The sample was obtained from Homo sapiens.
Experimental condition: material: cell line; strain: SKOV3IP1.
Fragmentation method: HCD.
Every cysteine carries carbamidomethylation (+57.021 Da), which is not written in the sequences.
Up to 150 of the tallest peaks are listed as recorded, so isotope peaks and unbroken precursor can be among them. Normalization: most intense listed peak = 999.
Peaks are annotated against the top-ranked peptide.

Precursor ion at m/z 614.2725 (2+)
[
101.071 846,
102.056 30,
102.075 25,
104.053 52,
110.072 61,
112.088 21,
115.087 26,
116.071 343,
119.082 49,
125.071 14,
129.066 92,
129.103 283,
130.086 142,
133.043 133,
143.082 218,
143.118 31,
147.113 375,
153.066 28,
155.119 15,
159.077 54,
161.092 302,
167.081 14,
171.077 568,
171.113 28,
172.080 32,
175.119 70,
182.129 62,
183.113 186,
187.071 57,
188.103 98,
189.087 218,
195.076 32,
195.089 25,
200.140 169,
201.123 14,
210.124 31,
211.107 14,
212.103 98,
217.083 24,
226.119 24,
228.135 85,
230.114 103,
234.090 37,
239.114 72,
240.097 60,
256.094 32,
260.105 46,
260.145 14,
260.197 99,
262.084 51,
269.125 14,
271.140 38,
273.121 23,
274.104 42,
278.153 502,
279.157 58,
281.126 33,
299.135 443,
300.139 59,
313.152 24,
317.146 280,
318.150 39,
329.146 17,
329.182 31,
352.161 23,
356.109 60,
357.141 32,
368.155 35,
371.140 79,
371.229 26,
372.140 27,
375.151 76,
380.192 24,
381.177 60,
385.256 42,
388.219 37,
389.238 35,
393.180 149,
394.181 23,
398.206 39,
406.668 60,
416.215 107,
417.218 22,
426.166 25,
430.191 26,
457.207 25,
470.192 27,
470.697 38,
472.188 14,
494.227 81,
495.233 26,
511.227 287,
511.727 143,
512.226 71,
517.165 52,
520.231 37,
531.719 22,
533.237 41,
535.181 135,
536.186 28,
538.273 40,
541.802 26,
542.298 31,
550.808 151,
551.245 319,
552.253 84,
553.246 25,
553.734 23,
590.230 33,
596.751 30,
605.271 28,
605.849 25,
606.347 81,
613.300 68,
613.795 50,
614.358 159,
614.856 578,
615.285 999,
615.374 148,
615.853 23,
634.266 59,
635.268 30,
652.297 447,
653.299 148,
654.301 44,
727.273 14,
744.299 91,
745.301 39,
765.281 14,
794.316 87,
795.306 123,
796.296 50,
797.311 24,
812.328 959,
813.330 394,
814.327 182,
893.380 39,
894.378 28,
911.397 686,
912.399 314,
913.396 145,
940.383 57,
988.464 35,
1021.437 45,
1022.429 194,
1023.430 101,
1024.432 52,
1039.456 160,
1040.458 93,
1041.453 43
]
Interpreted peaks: 147.11 [y1], 278.15 [y2], 393.18 [y3], 494.23 [y4], 551.25 [y5], 652.30 [y6], 812.33 [y7], 406.67 [y7(2+)], 911.40 [y8], 1039.46 [y9], 520.23 [y9(2+)], 189.09 [b2], 317.15 [b3], 416.22 [b4], 129.10 [y1-H2O], 130.09 [y1-NH3], 260.15 [y2-H2O], 533.24 [y5-H2O], 794.32 [y7-H2O], 795.31 [y7-NH3], 893.38 [y8-H2O], 1021.44 [y9-H2O], 1022.43 [y9-NH3], 511.23 [y9-H2O(2+)], 171.08 [b2-H2O], 299.14 [b3-H2O], 398.21 [b4-H2O], 161.09 [a2], 388.22 [a4], 605.27 [precursor-H2O(2+)], 159.08 [int(TG)], 200.14 [int(QV-CO)], 212.10 [int(TQ-H2O)], 217.08 [int(TD)], 228.14 [int(QV)], 230.11 [int(TQ)], 234.09 [int(CT-CO)], 256.09 [int(GTD-H2O)], 260.11 [int(VC)], 262.08 [int(CT)], 274.10 [int(GTD)], 329.18 [int(TQV)], 375.15 [int(TGTD)], 101.07 [imm. Q], 104.05 [imm. M], 133.04 [imm. C(cam)], 102.08 [imm. Q iso1], 172.08 [b2-H2O iso1], 279.16 [y2 iso1], 300.14 [b3-H2O iso1], 318.15 [b3 iso1], 394.18 [y3 iso1], 417.22 [b4 iso1], 495.23 [y4 iso1], 511.73 [y9-H2O(2+) iso1], 512.23 [y9-H2O(2+) iso2], 552.25 [y5 iso1], 653.30 [y6 iso1], 654.30 [y6 iso2], 813.33 [y7 iso1], 814.33 [y7 iso2], 894.38 [y8-H2O iso1], 912.40 [y8 iso1], 913.40 [y8 iso2], 1023.43 [y9-NH3 iso1], 1024.43 [y9-NH3 iso2], 1040.46 [y9 iso1], 1041.45 [y9 iso2]
Putative peptide: STQVCTGTDMK
Confidence: 0.99
Modified residues: only the fixed ones; Molecular formula: C47H82N14O20S2; Share of listed intensity explained: 66%; Cleavages seen: 9 of 10; Species: Homo sapiens; Order not shown by the fragments: S1-T2